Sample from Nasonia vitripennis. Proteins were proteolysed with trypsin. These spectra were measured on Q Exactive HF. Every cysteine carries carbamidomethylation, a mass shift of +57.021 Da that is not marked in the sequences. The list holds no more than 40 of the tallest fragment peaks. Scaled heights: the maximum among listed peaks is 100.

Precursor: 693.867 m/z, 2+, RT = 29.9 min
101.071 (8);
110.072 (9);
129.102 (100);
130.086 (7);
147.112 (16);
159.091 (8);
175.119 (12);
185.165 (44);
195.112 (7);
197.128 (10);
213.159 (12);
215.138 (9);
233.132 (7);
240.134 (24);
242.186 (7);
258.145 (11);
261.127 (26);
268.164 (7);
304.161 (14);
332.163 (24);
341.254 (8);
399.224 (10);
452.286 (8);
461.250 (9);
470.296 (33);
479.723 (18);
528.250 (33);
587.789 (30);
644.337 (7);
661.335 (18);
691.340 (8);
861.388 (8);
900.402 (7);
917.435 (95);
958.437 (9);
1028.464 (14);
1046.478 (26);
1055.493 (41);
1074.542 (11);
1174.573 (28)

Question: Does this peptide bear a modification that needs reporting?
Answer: None to report.

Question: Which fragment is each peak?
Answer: y(1) +K = 147.112; y(3) +WQ = 461.250; y(5) +TE = 691.340; y(7) +PE = 917.435; y(8) +E = 1046.478; y(9) +K = 1174.573; y(9) 2+ = 587.789; y(10) 2+ +I = 644.337; b(2) +VI = 213.159; b(3) +K = 341.254; b(4) +E = 470.296; b(7) 2+ +PET = 399.224; y(1)-H2O = 129.102; y(1)-NH3 = 130.086; y(2)-NH3 = 258.145; y(7)-NH3 = 900.402; y(8)-H2O = 1028.464; b(4)-H2O = 452.286; a(2) = 185.165; int(IK) = 242.186; Q immonium = 101.071; W immonium = 159.091

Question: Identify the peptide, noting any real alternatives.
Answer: VIKEPETEWQK - confident, 99%
Likely also present: M[Oxidation]LAPPPAGAECTR, 2+, precursor 693.83. Ions: y(1) = 175.119; b(2) = 261.127; b(3) = 332.163; y(8) = 861.388; y(9) = 958.437; y(10) = 1055.493